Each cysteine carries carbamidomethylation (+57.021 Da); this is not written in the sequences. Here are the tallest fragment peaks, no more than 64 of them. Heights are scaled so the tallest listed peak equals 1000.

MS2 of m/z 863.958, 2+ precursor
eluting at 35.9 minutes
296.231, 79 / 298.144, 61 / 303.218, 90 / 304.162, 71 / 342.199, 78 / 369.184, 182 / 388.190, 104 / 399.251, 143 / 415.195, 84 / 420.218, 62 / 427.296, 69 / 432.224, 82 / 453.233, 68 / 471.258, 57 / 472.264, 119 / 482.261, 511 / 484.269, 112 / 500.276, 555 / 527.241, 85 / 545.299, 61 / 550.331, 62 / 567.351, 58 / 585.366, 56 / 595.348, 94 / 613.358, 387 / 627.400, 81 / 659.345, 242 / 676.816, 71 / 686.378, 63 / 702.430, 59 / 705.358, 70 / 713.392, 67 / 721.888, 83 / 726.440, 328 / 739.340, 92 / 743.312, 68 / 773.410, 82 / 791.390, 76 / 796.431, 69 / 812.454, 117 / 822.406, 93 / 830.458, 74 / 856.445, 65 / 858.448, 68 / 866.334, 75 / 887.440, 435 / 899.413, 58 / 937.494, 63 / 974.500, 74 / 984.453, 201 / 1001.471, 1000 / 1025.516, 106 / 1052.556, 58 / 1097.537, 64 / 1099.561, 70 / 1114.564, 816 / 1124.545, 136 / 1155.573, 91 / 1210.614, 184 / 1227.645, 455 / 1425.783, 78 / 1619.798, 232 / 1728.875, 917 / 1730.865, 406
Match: ADVTLIINNNNIQER
Confidence: high
Mods: none; Elemental formula: C72H123N23O26; Bonds covered: 8 of 14; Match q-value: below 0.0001; Residues the ladder does not order: A1-L5, E14-R15
Marked peaks: y8+ (1001.471), y9+ (1114.564), b5+ (500.276), b5-H2O+ (482.261), y10+ (1227.645), y7+ (887.440), b6+ (613.358), b7+ (726.440), y5+ (659.345), y8-NH3+ (984.453), y10-NH3+ (1210.614), b4-H2O+ (369.184), b6-H2O+ (595.348), y3-NH3+ (415.195), y3+ (432.224), y2+ (304.162), y9-NH3+ (1097.537), b9-NH3+ (937.494), y4+ (545.299)

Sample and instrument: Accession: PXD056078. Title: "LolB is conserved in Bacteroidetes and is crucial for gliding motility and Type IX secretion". The sample analysed here came from Flavobacterium johnsoniae. Cleavage enzyme: trypsin. MS/MS acquired on timsTOF Pro.